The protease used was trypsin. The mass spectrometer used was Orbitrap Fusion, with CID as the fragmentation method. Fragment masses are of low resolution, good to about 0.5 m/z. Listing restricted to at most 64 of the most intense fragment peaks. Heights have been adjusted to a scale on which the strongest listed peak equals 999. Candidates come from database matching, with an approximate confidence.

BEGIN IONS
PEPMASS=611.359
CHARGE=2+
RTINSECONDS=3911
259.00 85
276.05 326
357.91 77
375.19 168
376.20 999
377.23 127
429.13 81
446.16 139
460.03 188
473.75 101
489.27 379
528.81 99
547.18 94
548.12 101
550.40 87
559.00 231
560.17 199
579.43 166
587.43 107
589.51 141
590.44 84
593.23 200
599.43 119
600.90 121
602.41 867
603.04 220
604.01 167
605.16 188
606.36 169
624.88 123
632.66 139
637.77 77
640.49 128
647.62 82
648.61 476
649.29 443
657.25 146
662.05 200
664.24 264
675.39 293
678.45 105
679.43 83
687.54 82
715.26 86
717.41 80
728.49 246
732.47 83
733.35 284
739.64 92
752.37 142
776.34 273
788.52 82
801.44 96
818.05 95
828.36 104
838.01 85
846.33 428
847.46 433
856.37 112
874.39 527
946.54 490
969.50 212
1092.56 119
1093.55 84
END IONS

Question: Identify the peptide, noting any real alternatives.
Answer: FQVATDALK[TMT6plex]
Est. probability: 0.99

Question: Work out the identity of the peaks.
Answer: 376.20 y1, 602.41 prec-H2O²⁺, 946.54 y7, 847.46 y6, 846.33 b8, 489.27 y2, 276.05 b2, 675.39 y4, 733.35 b7, 776.34 y5, 375.19 b3, 446.16 b4, 377.23 y1 isotope, 828.36 b8-H2O, 473.75 y7²⁺, 547.18 b5, 715.26 b7-H2O, 259.00 b2-NH3, 429.13 b4-NH3, 357.91 b3-NH3

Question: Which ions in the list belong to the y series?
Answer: y1, y2, y4, y5, y6 and y7.

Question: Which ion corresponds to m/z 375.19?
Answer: Ion: b3. m/z: 375.19. Corresponds to the first 3 residues (FQV), charge 1+.

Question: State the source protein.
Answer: Nuclear mitotic apparatus protein 1 (NUMA1, Q14980), residues 1700 to 1708.